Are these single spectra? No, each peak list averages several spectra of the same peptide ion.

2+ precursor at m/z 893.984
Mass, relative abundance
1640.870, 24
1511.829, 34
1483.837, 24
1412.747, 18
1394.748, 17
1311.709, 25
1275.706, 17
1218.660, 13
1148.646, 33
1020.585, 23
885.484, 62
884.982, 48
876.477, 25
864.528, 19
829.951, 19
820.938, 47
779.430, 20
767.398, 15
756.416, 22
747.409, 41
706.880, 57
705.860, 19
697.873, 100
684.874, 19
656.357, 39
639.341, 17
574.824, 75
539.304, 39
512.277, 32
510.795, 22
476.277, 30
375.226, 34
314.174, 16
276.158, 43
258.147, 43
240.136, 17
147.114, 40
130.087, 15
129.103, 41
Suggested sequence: ARFHGPIIGAGAYTVEK - 0.98
Bonds covered: 9 of 16 | Residues the ladder does not order: A1-H4, G5-I7, I8-A10
Explained peaks: {"b14-H2O^2": 697.873, "b12^2": 574.824, "precursor-NH3^2": 885.484, "b14^2": 706.880, "precursor-H2O^2": 884.982, "b16^2": 820.938, "y2-H2O": 258.147, "y2": 276.158, "y1-H2O": 129.103, "b15-H2O^2": 747.409, "y1": 147.114, "b11^2": 539.304, "b13^2": 656.357, "b15": 1511.829, "b12": 1148.646, "b4": 512.277, "y4": 476.277, "b13": 1311.709, "a15": 1483.837, "b16": 1640.870, "b10": 1020.585, "b10^2": 510.795, "b15^2": 756.416, "b7": 779.430, "b14": 1412.747, "y5": 639.341, "y13": 1275.706, "b14-H2O": 1394.748, "y1-NH3": 130.087, "y7": 767.398}

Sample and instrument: The sample originates from Escherichia coli. Note that fragmentation was by HCD.